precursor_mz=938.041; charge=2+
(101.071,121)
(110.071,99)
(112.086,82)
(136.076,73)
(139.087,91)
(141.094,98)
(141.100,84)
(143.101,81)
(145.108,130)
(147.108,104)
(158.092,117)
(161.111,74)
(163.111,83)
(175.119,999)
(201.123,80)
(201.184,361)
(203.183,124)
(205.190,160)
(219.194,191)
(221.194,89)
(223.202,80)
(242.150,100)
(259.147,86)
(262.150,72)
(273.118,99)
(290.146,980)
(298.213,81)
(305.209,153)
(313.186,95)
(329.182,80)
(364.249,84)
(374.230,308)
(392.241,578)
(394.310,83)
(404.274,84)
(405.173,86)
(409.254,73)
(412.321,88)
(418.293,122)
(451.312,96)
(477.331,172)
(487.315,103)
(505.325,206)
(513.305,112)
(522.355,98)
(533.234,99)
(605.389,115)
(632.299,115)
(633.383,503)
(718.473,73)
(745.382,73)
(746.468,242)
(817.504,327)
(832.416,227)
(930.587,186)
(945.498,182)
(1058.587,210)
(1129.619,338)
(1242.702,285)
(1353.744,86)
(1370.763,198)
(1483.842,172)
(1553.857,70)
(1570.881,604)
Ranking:
1. [iTRAQ8plex]-SLQLALLSLVQDDR (confidence 0.99)
PTMs: an iTRAQ 8-plex tag on the N-terminus
Molecular formula: C75[13C]7H143N22[15N]O26
Calculated mass: 1874.0780 Da
Matched intensity: 65%
Cleavages seen: 13 of 13
Protein match: Uncharacterized protein (PHATRDRAFT_46257, B7G0L8)
Organism: Phaeodactylum tricornutum
Precursor neutral mass: 1874.067 Da
Explained peaks:
175.119,y1
290.146,y2
405.173,y3
533.234,y4
632.299,y5
745.382,y6
832.416,y7
945.498,y8
1058.587,y9
1129.619,y10
1242.702,y11
1370.763,y12
1483.842,y13
392.241,b1
505.325,b2
633.383,b3
746.468,b4
817.504,b5
930.587,b6
158.092,y1-17
273.118,y2-17
1353.744,y12-17
487.315,b2-18
364.249,a1
477.331,a2
605.389,a3
718.473,a4
201.123,int. LS
242.150,int. LQ
298.213,int. LAL
313.186,int. QLA
101.071,imm. Q
112.086,imm. R-17

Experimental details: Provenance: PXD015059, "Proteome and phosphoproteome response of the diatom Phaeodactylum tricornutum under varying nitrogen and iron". This one is from Phaeodactylum tricornutum. Conditions of this sample: material: cells. The digest was prepared with trypsin. Instrument = LTQ Orbitrap Velos.